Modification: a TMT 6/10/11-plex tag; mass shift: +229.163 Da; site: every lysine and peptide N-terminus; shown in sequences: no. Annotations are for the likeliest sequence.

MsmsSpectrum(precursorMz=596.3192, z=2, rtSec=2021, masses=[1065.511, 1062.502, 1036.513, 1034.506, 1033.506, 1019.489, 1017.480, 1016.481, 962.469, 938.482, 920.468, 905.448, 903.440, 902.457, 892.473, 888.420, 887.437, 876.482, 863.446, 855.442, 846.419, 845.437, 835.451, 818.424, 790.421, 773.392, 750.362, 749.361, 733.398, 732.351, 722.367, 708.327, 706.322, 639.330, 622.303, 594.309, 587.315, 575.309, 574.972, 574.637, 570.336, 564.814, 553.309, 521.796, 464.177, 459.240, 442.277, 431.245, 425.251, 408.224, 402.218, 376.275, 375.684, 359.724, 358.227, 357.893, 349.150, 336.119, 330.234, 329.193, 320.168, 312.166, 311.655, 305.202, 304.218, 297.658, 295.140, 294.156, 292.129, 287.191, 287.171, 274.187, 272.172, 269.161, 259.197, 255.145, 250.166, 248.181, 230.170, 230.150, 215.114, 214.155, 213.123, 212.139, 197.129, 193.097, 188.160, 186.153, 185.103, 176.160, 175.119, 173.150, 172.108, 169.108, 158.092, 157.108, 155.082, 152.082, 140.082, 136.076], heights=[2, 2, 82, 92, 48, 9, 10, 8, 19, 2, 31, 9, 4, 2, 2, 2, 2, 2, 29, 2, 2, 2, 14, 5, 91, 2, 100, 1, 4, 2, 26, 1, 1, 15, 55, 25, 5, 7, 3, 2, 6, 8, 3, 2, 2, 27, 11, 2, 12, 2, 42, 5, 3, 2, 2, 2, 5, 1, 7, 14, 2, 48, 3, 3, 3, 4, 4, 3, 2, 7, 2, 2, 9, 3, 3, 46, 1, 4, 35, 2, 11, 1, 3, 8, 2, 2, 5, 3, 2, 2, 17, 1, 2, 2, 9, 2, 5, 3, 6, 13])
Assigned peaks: 750.362 = b(5), 790.421 = y(7), 622.303 = b(4), 312.166 = y(3)-NH3, 255.145 = y(2)-NH3, 402.218 = b(2), 230.170 = intact tag, 920.468 = b(7), 863.446 = b(6), 459.240 = b(3), 722.367 = a(5), 594.309 = a(4), 175.119 = y(1), 835.451 = a(6), 329.193 = y(3), 136.076 = imm. Y, 425.251 = y(4)-NH3, 442.277 = y(4), 158.092 = y(1)-NH3, 272.172 = y(2), 905.448 = y(8), 287.191 = b(1), 570.336 = y(5), 155.082 = GP internal, 587.315 = parent-H2O^2+, 349.150 = GYQ internal, 903.440 = b(7)-NH3, 733.398 = y(6), 259.197 = a(1), 553.309 = y(5)-NH3, 732.351 = b(5)-H2O, 888.420 = y(8)-NH3, 464.177 = DGYQ internal, 157.108 = y(1)-H2O, 846.419 = b(6)-NH3, 292.129 = YQ internal, 773.392 = y(7)-NH3, 431.245 = a(3), 887.437 = y(8)-H2O, 902.457 = b(7)-H2O, 892.473 = a(7), 845.437 = b(6)-H2O, 336.119 = DGY internal
Rank 1: GDGYQLGPR
Conf.: very strong, 99%
Not ruled out: n/a
Modifications: only the fixed ones
Calculated monoisotopic mass: 1190.6247 Da
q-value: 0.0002
Protein match: LD42035p (Dmel\CG5126, Q9VPY7)
Position in protein: 147-155

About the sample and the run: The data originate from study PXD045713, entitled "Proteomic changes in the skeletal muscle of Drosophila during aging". Sample species: Drosophila melanogaster. Experimental condition: run type: fraction series; strain: w1118; material: thorax (skeletal muscle), male; mixed conditions: age 1 week and 8 weeks; fraction: 9. Enzyme: trypsin. Spectra were recorded on Orbitrap Fusion using HCD fragmentation.